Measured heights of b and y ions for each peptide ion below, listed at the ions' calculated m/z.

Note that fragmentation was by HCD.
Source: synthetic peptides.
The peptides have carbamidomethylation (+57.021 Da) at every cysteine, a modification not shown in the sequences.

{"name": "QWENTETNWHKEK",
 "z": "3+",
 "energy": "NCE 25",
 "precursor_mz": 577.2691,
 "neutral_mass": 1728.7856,
 "mass_to_charge": [147.1128, 276.1554, 315.1452, 364.1979, 404.2504, 421.2194, 471.7432, 536.2645, 541.3093, 586.7884, 643.8098, 708.3311, 727.3886, 792.3473, 801.3708, 841.4315, 942.4792],
 "I": [10, 4, 3, 4, 9, 7, 24, 25, 10, 47, 82, 100, 6, 10, 18, 4, 10],
 "assignment": ["y1+", "y2+", "b2+", "y5++", "y3+", "y6++", "y7++", "y8++", "y4+", "y9++", "y10++", "y11++", "y5+", "b12++", "y12++", "y6+", "y7+"]}

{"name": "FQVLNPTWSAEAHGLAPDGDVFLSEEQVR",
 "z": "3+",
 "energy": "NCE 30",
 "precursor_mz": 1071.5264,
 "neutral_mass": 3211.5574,
 "mass_to_charge": [175.1190, 276.1343, 375.2027, 402.2459, 488.2867, 531.2885, 602.3297, 660.3311, 745.8597, 747.3632, 860.4472, 934.9605, 970.4791, 1007.5156, 1070.5189, 1106.5841, 1278.6324, 1306.1248, 1363.1462, 1419.6884, 1470.1959, 1490.7122, 1561.7493, 1731.8549],
 "I": [6, 100, 45, 2, 5, 7, 2, 2, 4, 11, 7, 6, 2, 10, 2, 9, 15, 13, 2, 2, 6, 21, 8, 5],
 "assignment": ["y1+", "b2+", "b3+", "y3+", "b4+", "y4+", "b5+", "y5+", "y13++", "y6+", "y7+", "y17++", "y18++", "y8+", "y20++", "y9+", "y11+", "y24++", "y25++", "y26++", "b27++", "y13+", "y14+", "y16+"]}

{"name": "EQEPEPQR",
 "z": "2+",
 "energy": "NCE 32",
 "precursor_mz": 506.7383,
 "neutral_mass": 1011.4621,
 "mass_to_charge": [175.1190, 258.1085, 303.1775, 313.6665, 387.1510, 400.2303, 529.2729, 626.3256, 755.3682],
 "I": [7, 11, 2, 21, 3, 56, 6, 100, 29],
 "assignment": ["y1+", "b2+", "y2+", "y5++", "b3+", "y3+", "y4+", "y5+", "y6+"]}

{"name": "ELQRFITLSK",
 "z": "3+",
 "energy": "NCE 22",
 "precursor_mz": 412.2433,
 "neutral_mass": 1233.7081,
 "mass_to_charge": [147.1128, 224.6419, 234.1448, 243.1339, 281.1840, 337.6847, 347.2289, 432.7687, 448.2766, 496.7980, 553.3400, 561.3607, 674.3621, 708.4291],
 "I": [5, 6, 25, 2, 1, 1, 13, 32, 100, 34, 5, 11, 2, 2],
 "assignment": ["y1+", "y4++", "y2+", "b2+", "y5++", "b5++", "y3+", "y7++", "y4+", "y8++", "y9++", "y5+", "b5+", "y6+"]}

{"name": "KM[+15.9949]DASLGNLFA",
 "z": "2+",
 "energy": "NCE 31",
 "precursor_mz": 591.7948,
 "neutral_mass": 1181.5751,
 "mass_to_charge": [237.1234, 360.1733, 417.1947, 462.2017, 473.7368, 549.2337, 662.3178, 719.3392, 833.3822, 946.4662],
 "I": [53, 3, 13, 4, 17, 11, 17, 18, 100, 64],
 "assignment": ["y2+", "b7++", "b8++", "b4+", "b9++", "b5+", "b6+", "b7+", "b8+", "b9+"]}

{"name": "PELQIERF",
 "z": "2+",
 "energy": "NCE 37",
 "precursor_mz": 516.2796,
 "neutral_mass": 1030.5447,
 "mass_to_charge": [166.0863, 227.1026, 322.1874, 340.1867, 451.2299, 468.2453, 564.3140, 692.3726, 805.4567, 934.4993],
 "I": [19, 94, 21, 13, 15, 6, 36, 50, 100, 68],
 "assignment": ["y1+", "b2+", "y2+", "b3+", "y3+", "b4+", "y4+", "y5+", "y6+", "y7+"]}

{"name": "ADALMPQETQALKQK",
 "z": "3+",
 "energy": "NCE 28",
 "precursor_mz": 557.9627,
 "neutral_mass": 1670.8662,
 "mass_to_charge": [147.1128, 187.0713, 258.1085, 275.1714, 371.1925, 403.2664, 502.2330, 537.3011, 585.8275, 587.3875, 651.3477, 707.8898, 743.4083, 800.9218, 816.4938, 945.5364, 1073.5950, 1170.6477],
 "I": [2, 14, 17, 2, 7, 2, 2, 2, 100, 1, 52, 13, 23, 7, 3, 3, 1, 6],
 "assignment": ["y1+", "b2+", "b3+", "y2+", "b4+", "y3+", "b5+", "y9++", "y10++", "y5+", "y11++", "y12++", "y13++", "y14++", "y7+", "y8+", "y9+", "y10+"]}

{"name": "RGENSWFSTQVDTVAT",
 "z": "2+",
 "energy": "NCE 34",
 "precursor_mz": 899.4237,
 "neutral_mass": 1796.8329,
 "mass_to_charge": [120.0655, 191.1026, 214.1299, 290.1711, 343.1725, 457.2154, 482.7172, 533.2410, 544.2474, 597.2703, 646.8046, 704.3180, 730.3267, 754.8419, 877.3951, 964.4272, 1065.4749, 1193.5334, 1292.6018, 1407.6288, 1508.6764, 1607.7449],
 "I": [8, 12, 1, 1, 14, 12, 11, 3, 24, 8, 13, 2, 78, 5, 100, 44, 33, 84, 19, 37, 10, 3],
 "assignment": ["y1+", "y2+", "b2+", "y3+", "b3+", "b4+", "b8++", "b9++", "b5+", "b10++", "b11++", "b12++", "b6+", "b13++", "b7+", "b8+", "b9+", "b10+", "b11+", "b12+", "b13+", "b14+"]}